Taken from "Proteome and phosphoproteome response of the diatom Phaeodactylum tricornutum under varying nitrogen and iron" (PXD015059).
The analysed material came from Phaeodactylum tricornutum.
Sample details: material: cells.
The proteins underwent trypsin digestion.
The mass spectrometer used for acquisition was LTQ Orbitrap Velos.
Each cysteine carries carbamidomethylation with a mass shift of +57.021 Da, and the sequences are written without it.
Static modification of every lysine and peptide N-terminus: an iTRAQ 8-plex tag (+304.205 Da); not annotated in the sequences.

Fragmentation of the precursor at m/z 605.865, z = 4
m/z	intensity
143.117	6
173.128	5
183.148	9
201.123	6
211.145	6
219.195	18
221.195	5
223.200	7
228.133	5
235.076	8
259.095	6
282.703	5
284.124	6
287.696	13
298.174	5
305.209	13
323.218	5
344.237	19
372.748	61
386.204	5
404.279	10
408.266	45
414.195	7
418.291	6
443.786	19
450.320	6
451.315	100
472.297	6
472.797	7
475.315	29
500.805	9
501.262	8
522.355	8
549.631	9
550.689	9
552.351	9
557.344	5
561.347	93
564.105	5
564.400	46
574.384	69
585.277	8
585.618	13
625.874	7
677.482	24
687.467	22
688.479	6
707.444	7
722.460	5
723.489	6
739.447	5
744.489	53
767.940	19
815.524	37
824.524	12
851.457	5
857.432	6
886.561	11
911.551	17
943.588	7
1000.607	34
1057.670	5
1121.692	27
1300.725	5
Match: VAVLGAAGGIGQ[+0.9840]PLSM[+15.9949]LLK - uncertain, 60%; else VAVLGAAGGIGQPLSM[+15.9949]LLK isolated at M+1 - outside chance, 35%
Peak annotations (top candidate):
* 451.315 = y1
* 561.347 = y7^2
* 574.384 = b3
* 744.489 = b5
* 564.400 = y2
* 815.524 = b6
* 1000.607 = b9
* 475.315 = b2
* 1121.692 = y7
* 677.482 = y3
* 687.467 = b4
* 767.940 = y12^2
* 911.551 = y5
* 305.209 = cleaved tag
* 824.524 = y4
* 886.561 = b7
* 404.279 = b1
* 183.148 = PL-28 internal
* 235.076 = SM[+15.9949] internal
* 943.588 = b8
* 625.874 = y8^2
* 211.145 = PL internal
* 201.123 = LS internal
* 284.124 = GQ[+0.9840]P internal
* 173.128 = LS-28 internal
* 228.133 = GGI internal
* 282.703 = y2^2
* 298.174 = PLS internal